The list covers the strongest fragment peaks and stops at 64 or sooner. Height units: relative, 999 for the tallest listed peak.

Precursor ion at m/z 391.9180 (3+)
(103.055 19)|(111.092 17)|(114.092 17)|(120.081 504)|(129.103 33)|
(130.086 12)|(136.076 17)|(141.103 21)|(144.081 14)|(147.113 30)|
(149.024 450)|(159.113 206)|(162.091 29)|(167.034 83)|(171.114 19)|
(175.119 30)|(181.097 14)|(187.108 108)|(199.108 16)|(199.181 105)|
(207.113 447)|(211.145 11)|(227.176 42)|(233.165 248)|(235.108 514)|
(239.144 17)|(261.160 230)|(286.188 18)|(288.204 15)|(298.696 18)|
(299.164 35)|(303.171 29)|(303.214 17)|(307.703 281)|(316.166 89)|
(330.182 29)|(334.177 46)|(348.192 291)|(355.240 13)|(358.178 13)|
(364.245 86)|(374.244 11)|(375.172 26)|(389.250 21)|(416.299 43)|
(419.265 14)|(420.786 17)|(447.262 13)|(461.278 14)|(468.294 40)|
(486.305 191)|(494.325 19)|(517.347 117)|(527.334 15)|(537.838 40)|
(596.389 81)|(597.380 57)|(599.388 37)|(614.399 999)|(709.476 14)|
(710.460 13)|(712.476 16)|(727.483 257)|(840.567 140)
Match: VSFLLPTLRK
P(correct): 0.99
Could also be: n/a
Source protein: Leucine-rich repeat and WD repeat-containing protein 1 (LRWD1, Q9UFC0) | Residues: 112-121 | Organism: Homo sapiens | Precursor neutral mass: 1172.732 Da
Explained peaks: immonium F (120.081) | y(1)-H2O (129.103) | y(1)-NH3 (130.086) | y(1) (147.113) | a(2) (159.113) | int PT-CO (171.114) | int PT-H2O (181.097) | b(2) (187.108) | int PT (199.108) | int LL-CO (199.181) | int SF-CO (207.113) | int LP (211.145) | int LL (227.176) | int FL-CO (233.165) | int SF (235.108) | int FL (261.160) | y(2)-NH3 (286.188) | y(5)-H2O++ (298.696) | y(2) (303.214) | y(5)++ (307.703) | b(3)-H2O (316.166) | int SFL-H2O (330.182) | b(3) (334.177) | int SFL (348.192) | y(6)-H2O++ (355.240) | y(6)++ (364.245) | int FLL (374.244) | y(3) (416.299) | a(4) (419.265) | y(7)++ (420.786) | b(4) (447.262) | int SFLL (461.278) | int PTLR (468.294) | y(8)++ (494.325) | y(4) (517.347) | y(9)++ (537.838) | y(5)-H2O (596.389) | y(5) (614.399) | y(6)-H2O (709.476) | y(6)-NH3 (710.460) | y(6) (727.483) | y(7) (840.567)

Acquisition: This one is from Homo sapiens. Conditions of this sample: material: cell line; strain: TOV112D. Peptides were generated by digestion with trypsin. Dissociation method: HCD.